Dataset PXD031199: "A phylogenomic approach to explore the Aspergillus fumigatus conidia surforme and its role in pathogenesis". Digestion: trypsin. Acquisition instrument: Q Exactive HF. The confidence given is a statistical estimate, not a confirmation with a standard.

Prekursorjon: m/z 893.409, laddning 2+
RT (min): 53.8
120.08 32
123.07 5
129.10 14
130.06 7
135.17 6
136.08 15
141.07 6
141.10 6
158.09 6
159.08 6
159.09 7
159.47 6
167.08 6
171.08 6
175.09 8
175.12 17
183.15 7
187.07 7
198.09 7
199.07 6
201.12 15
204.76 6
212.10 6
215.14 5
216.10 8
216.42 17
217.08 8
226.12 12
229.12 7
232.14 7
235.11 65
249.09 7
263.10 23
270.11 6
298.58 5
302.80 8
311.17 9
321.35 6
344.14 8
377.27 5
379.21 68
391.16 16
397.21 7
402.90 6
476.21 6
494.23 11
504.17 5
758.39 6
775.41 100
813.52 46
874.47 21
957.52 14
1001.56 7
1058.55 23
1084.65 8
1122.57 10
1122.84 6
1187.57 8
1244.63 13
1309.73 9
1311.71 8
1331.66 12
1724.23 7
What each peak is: 175.12 [y1 +R], 232.14 [y2 +G], 379.21 [y3 +F], 494.23 [y4 +D], 775.41 [y7 +PLA], 874.47 [y8 +V], 1122.57 [y10 +TM[Oxidation]], 263.10 [b2 +DF], 391.16 [b3 +Q], 158.09 [y1-NH3], 758.39 [y7-NH3], 957.52 [y9-CH4SO], 1058.55 [y10-CH4SO], 1244.63 [y12-CH4SO], 1331.66 [y13-CH4SO], 235.11 [a2], 159.08 [int GE-CO], 187.07 [int GE], 198.09 [int QS-H2O], 216.10 [int QS], 249.09 [int TM[Oxidation]], 397.21 [int PLAD], 120.08 [imm. F]
Ranking:
1. DFQSGETM[Oxidation]VPLADFGR [very strong]
Modified residues: oxidation on M8 | Elemental formula: C77H116N20O27S | Calculated mass: 1784.8039 Da | Share of listed intensity explained: 59% | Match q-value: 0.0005 | Observed mass: 1784.803 Da